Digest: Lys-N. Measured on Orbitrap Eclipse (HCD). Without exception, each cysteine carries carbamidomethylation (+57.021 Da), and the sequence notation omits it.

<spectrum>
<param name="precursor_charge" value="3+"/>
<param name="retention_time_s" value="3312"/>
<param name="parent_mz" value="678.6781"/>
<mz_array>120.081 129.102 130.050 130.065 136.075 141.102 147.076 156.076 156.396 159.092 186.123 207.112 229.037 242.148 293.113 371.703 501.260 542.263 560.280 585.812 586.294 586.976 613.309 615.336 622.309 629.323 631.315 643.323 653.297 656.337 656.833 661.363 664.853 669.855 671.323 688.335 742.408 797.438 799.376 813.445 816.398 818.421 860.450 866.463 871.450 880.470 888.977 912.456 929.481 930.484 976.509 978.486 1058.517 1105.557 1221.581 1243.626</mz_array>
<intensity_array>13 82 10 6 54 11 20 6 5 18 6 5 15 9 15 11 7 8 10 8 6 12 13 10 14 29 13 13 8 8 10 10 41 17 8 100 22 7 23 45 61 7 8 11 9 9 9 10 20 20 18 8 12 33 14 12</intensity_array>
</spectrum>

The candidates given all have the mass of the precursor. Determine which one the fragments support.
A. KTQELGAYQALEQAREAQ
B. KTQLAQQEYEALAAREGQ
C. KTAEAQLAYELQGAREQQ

C - KTAEAQLAYELQGAREQQ.

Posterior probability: 0.99
What each peak is:
y1 147.076
y4 560.280
y5 631.315
y6 688.335
y7 816.398
y8 929.481
y9 1058.517
y10 1221.581
b5 501.260
b6 629.323
b7 742.408
b7^2+ 371.703
b8 813.445
b9 976.509
b10 1105.557
y1-17 130.050
y4-18 542.263
y5-18 613.309
y7-17 799.376
y8-17 912.456
b12-18^2+ 664.853
b16-18^2+ 871.450
internal QL 242.148
internal YE 293.113
immonium Y 136.075
y8 isotope 930.484